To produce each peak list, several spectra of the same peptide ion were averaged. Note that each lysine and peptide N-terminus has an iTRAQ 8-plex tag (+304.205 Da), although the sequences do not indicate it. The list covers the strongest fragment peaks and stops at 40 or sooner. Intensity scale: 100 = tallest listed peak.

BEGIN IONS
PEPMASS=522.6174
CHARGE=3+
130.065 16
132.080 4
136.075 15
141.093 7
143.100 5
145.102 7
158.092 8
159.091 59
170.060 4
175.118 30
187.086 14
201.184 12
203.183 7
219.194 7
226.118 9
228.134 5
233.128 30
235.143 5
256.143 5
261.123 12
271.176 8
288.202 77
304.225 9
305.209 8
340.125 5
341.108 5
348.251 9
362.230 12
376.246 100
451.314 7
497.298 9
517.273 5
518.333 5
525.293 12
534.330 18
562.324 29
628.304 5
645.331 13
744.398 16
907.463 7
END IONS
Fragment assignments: 175.118 = y1 +R | 288.202 = y2 +L | 517.273 = y4 +ND | 645.331 = y5 +Q | 744.398 = y6 +V | 907.463 = y7 +Y | 376.246 = b1 +A | 562.324 = b2 +W | 158.092 = y1-NH3 | 271.176 = y2-NH3 | 628.304 = y5-NH3 | 348.251 = a1 | 534.330 = a2 | 228.134 = internal VQ | 233.128 = internal PY-CO | 261.123 = internal PY | 136.075 = imm Y | 159.091 = imm W | 305.209 = tag ion
Top candidate: AWPYVQNDLR
Chance of being right: 0.99
Could also be: none in contention
Molecular formula: C65[13C]7H108N19[15N]O19; Matched intensity: 73%; Bonds covered: 8 of 9; Residues whose order the peaks leave open: N7-D8

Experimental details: The biological material was derived from Arabidopsis thaliana. Peptide fragmentation: HCD.